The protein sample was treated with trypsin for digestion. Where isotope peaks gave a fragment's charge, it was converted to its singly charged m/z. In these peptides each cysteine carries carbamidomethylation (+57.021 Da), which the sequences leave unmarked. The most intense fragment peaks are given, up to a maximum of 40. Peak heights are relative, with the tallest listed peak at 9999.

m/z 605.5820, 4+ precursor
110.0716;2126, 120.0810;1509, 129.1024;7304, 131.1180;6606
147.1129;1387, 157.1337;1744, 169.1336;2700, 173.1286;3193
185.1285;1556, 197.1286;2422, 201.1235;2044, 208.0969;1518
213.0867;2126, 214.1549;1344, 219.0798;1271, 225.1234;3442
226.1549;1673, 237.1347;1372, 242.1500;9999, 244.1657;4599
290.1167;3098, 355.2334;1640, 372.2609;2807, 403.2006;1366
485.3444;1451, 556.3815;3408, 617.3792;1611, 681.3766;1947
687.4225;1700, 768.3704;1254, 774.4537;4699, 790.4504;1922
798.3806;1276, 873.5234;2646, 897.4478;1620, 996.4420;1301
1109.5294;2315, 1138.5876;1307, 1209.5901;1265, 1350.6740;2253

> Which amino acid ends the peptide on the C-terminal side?
K (lysine).

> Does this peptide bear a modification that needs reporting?
Yes. To be listed: oxidation on M5.

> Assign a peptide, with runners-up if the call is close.
1. LQLAM(+15.99)ESIHVPDPVVSMAIKPK (almost certain)

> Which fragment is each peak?
mz,ion
110.0716,immonium H
129.1024,y1-18
147.1129,y1
157.1337,int(LA-28)
169.1336,int(VP-28)
173.1286,int(SI-28)
185.1285,int(LA)
197.1286,int(VP)
201.1235,int(SI)
213.0867,int(PD)
214.1549,a2
219.0798,int(AM(+15.99))
225.1234,b2-17
226.1549,y2-18
237.1347,int(HV)
242.1500,b2
244.1657,y2
290.1167,int(SMA)
355.2334,b3
372.2609,y3
403.2006,int(SMAI)
485.3444,y4
556.3815,y5
687.4225,y6
774.4537,y7
873.5234,y8
1138.5876,b10
1350.6740,b12

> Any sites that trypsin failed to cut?
Zero missed sites.

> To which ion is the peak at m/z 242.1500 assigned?
It is b2 at m/z 242.1500: the first 2 residues (LQ), charge 1+.